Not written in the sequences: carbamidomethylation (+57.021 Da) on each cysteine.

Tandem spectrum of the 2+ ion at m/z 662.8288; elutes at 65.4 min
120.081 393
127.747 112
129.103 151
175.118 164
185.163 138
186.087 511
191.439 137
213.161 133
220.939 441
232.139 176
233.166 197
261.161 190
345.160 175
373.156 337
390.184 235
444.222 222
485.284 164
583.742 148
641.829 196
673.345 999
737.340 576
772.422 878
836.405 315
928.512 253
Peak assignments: 175.118 y1 | 232.139 y2 | 737.340 y7 | 836.405 y8 | 186.087 b2 | 673.345 y7-CH4SO | 120.081 immonium F
Best hit: ANFGVVGM[Oxidation]AVMGR
Confidence in the match: 0.65
Next best: ANFGVVGMAVM[Oxidation]GR [0.35]
The peaks do not settle the modification site.

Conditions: The study covers Streptococcus pneumoniae TIGR4 and Streptococcus pneumoniae D39. Experimental condition: strain: TIGR4; genotype: wild type; material: cell lysate; extract: size-exclusion fractions 4-5, >10 kDa, SDS-PAGE band. Proteins were cut into peptides with trypsin. These spectra were measured on Q Exactive HF.